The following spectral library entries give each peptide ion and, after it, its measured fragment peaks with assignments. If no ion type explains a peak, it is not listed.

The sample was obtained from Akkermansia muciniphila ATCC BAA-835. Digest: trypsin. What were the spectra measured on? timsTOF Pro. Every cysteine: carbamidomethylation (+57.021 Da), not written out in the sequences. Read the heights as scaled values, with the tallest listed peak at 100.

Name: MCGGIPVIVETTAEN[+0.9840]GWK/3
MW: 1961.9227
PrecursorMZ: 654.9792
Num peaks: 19
310.2112 8 IPV internal
406.1234 10 b4
491.2093 46 a5
505.2386 42 y4
509.7230 13 y9-H2O++
519.2030 55 b5
559.7562 7 y10-NH3++
616.2476 11 b6
616.2738 7 y5-H2O
617.2620 10 y5-NH3
634.2817 26 y5
705.3218 14 y6
715.3238 100 b7
722.8707 9 y13++
806.3690 42 y7
828.3965 24 b8
907.4133 57 y8
1036.4417 33 y9
1426.7074 20 y13-H2O
Reliability: fairly confident

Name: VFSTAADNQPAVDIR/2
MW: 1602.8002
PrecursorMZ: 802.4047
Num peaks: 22
219.1536 7 a2
316.1671 6 b3-H2O
403.2306 42 y3
417.2123 16 b4-H2O
488.2504 19 b5-H2O
502.2925 15 y4
506.2585 15 b5
559.2825 11 b6-H2O
573.3292 6 y5
577.2970 14 b6
635.8217 11 y12++
670.3857 96 y6
692.3185 10 b7
798.4401 28 y7
912.4873 27 y8
934.4164 18 b9
1027.5225 6 y9
1028.5198 8 y9 iso1
1098.5520 19 y10
1357.6665 30 y13
1504.7430 9 y14
1603.8014 100 prec
Reliability: confident

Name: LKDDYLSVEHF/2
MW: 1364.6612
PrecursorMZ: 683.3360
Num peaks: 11
303.1465 9 y2
472.2344 3 b4
531.2504 3 y4
618.2857 7 y5
635.3060 5 b5
674.3257 3 prec-H2O++
731.3689 9 y6
1124.4850 8 y9
1200.5928 3 b10
1252.5800 19 y10
1365.6644 100 prec
Reliability: confident